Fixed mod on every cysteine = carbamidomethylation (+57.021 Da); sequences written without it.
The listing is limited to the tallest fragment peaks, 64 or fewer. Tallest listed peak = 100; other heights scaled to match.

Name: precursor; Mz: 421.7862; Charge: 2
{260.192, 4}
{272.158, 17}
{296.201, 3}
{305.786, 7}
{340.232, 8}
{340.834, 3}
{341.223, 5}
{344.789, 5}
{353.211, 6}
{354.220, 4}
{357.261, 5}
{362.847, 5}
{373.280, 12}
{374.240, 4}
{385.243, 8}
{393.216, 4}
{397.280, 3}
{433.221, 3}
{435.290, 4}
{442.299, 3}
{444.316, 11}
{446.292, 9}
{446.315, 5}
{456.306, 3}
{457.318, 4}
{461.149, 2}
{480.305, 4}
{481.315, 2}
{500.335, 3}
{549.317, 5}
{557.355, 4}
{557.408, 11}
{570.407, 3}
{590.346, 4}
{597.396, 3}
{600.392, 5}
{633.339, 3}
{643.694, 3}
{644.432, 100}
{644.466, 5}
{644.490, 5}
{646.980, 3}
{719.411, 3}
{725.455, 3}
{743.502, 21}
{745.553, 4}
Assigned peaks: 260.192 y2 +LK; 373.280 y3 +L; 444.316 y4 +A; 557.408 y5 +L; 644.432 y6 +S; 743.502 y7 +V; 272.158 int. SLA; 385.243 int. SLAL
Best match: VVSLALLK
Estimated confidence: 99%
Molecular formula: C40H75N9O10
Theoretical neutral mass: 841.5637 Da
Error: -6.9 ppm
Bond coverage: 6 of 7
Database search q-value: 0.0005
Protein match: HesB protein family (CCNA_02088, A0A0H3C9R3)
Protein's organism: Caulobacter vibrioides
Cleavage: one end was not made by the enzyme
Residues the ladder does not order: L7-K8

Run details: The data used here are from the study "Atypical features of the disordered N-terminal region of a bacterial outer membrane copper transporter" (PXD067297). The sample was sourced from Caulobacter vibrioides NA1000. Experimental condition: strain: NA1000; medium: PYE. The proteins had been digested by trypsin. The instrument in this experiment was timsTOF Pro.